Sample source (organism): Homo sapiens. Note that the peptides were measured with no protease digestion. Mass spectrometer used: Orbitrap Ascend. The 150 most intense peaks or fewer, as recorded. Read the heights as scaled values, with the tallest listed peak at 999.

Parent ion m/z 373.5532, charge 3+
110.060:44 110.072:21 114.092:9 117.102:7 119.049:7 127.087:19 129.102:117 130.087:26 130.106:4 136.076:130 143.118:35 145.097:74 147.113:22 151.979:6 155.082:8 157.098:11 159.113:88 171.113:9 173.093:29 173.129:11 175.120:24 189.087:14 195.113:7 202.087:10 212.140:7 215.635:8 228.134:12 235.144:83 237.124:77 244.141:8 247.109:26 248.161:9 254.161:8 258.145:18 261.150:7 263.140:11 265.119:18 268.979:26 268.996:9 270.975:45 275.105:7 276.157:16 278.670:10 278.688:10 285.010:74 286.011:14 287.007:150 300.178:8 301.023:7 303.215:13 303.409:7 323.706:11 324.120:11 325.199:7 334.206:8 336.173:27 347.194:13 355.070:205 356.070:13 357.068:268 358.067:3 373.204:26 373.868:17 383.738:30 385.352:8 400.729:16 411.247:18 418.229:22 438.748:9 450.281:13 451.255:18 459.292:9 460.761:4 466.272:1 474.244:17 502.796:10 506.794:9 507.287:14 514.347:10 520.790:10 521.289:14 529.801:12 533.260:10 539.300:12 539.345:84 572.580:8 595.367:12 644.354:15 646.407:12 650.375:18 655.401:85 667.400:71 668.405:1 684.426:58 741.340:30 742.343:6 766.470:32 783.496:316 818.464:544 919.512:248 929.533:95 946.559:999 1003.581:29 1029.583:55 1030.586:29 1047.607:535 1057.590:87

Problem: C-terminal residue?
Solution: Lysine, i.e. K.

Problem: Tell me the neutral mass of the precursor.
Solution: Subtract 1.00728 from the m/z and multiply the result by 3: 1117.638 Da.

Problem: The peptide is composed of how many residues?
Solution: Number of residues: 9.

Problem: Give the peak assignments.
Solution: 129.102 y1-H2O, 130.087 y1-NH3, 130.106 y1-H2O+i, 136.076 immonium Y, 145.097 a2, 147.113 y1, 155.082 b2-H2O, 173.093 b2, 228.134 int(VQ), 235.144 int(YV-CO), 237.124 int(TY-CO), 247.109 int(TY-H2O), 254.161 int(PR), 263.140 int(YV), 265.119 int(TY), 278.688 y4(2+), 303.215 y2, 334.206 y5-NH3(2+), 383.738 y6-NH3(2+), 539.345 y4-NH3, 667.400 y5-NH3, 668.405 y5-NH3+i, 684.426 y5, 766.470 y6-NH3, 783.496 y6, 929.533 y7-NH3, 946.559 y7, 1047.607 y8

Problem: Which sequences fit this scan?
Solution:
1. ATYVQPRRK - near certain

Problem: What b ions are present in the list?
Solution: b2.

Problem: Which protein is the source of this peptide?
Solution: Cleavage and polyadenylation specificity factor subunit 2 (CPSF2, Q9P2I0), residues 205 to 213.